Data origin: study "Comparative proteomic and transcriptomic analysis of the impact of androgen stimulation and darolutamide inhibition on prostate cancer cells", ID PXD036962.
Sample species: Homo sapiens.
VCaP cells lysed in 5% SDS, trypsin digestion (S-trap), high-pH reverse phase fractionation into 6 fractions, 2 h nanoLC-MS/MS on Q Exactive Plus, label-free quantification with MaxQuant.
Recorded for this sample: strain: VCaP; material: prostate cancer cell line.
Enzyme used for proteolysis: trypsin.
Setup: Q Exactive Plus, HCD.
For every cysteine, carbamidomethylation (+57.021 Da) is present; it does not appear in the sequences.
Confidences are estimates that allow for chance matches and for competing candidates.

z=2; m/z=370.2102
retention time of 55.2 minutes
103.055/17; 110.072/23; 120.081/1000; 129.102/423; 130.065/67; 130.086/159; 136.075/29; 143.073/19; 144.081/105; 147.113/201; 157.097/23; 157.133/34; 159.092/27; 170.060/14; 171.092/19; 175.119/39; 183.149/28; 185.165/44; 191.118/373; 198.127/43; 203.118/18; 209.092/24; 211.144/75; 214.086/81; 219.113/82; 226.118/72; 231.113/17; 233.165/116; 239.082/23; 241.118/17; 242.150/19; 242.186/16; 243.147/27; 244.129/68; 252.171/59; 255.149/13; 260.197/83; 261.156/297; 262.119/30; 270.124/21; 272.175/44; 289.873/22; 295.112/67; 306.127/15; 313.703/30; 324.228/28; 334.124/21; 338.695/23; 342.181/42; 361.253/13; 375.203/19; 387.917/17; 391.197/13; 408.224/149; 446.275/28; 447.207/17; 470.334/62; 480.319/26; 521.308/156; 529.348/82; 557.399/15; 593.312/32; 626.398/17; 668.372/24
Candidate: AFVGAFK [75%]
Labelled peaks:
- 120.081: F immonium
- 129.102: y1-H2O
- 191.118: a2
- 261.156: y5++
- 147.113: y1
- 130.086: y1-NH3
- 521.308: y5
- 219.113: b2
- 593.312: b6
- 668.372: y6
- 157.097: internal VG
- 375.203: b4